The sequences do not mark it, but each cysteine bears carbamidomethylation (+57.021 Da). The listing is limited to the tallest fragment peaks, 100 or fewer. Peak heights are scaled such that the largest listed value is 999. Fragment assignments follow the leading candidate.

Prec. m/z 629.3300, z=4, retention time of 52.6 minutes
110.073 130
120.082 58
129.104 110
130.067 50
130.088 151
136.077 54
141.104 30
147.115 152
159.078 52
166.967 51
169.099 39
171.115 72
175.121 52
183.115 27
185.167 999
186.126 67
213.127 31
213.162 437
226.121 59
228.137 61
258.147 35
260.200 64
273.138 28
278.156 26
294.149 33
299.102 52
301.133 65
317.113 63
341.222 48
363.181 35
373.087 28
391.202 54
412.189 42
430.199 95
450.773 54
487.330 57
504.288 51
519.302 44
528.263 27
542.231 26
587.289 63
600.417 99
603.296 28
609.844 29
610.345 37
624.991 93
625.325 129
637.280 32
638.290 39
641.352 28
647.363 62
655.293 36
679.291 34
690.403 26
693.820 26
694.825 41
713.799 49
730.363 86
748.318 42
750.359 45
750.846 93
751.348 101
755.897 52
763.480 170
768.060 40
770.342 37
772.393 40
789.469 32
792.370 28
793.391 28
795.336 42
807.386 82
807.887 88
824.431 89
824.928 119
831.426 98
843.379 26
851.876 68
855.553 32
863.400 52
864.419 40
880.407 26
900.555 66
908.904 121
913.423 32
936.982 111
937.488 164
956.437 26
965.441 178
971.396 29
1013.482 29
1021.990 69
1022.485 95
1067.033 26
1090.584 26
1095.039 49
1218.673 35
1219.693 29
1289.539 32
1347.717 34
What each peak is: 147.115 y1 +K, 260.200 y2 +I, 487.330 y4 +NL, 600.417 y5 +I, 763.480 y6 +Y, 450.773 y7++ +H, 1218.673 y10 +GNF, 609.844 y10++, 1347.717 y11 +E, 755.897 y12++ +Y, 824.431 y13++ +H, 936.982 y15++ +PQ, 624.991 y15+++, 1095.039 y19++, 730.363 y19+++, 768.060 y20+++ +L, 213.162 b2 +IV, 807.887 b15++, 129.104 y1-H2O, 130.088 y1-NH3, 185.167 a2, 171.115 internal LG, 226.121 internal PQ, 228.137 internal IN, 273.138 internal HY-CO, 301.133 internal HY, 317.113 internal GGSD, 341.222 internal INL, 363.181 internal PQH, 391.202 internal YIN, 504.288 internal YINL, 528.263 internal HYIN, 655.293 internal PQHYE, 110.073 H immonium, 120.082 F immonium, 136.077 Y immonium, 610.345 y10++ M+1, 625.325 y15+++ M+1, 824.928 y13++ M+1, 937.488 y15++ M+1
Candidates:
* IVLGGSDPQHYEGNFHYINLIK (prob. 0.99)
Modified residues: none; Elemental formula: C116H172N30O33; Calculated monoisotopic mass: 2513.2703 Da; Explained intensity: 60%; Bonds covered: 13 of 21; Neutral mass: 2513.291 Da

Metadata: Organism: Homo sapiens. Spectra were acquired by HCD fragmentation.